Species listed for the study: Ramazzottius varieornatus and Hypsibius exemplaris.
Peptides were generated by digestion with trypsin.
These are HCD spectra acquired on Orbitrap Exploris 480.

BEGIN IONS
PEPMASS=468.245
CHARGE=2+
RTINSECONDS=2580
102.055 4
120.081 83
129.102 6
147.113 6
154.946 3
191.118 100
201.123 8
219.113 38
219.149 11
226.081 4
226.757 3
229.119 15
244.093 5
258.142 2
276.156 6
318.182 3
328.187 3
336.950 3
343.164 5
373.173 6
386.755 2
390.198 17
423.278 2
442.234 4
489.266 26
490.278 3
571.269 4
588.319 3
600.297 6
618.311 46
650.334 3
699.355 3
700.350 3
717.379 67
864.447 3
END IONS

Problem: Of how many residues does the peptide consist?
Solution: 8 amino acid residues.

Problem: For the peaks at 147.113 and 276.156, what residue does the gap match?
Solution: The step is 129.043; glutamate (E) has residue mass 129.043 and matches it.

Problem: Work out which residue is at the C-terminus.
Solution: Lysine, K.

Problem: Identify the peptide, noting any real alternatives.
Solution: AFVEVNEK
ID confidence: near certain, 99%
Competing matches: none

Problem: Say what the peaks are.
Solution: 147.113 [y1], 276.156 [y2], 390.198 [y3], 489.266 [y4], 618.311 [y5], 717.379 [y6], 864.447 [y7], 219.113 [b2], 318.182 [b3], 129.102 [y1-H2O], 258.142 [y2-H2O], 373.173 [y3-NH3], 600.297 [y5-H2O], 700.350 [y6-NH3], 191.118 [a2], 201.123 [int VE-CO], 226.081 [int NE-H2O], 229.119 [int VE], 244.093 [int NE], 328.187 [int VEV], 343.164 [int EVN], 102.055 [imm(E)], 120.081 [imm(F)]

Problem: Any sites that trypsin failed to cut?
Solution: Missed cleavages: none.

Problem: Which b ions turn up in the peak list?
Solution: b2 and b3.

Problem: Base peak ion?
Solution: mz=191.118; ion=a2; description=the first 2 residues (AF), charge 1+, minus CO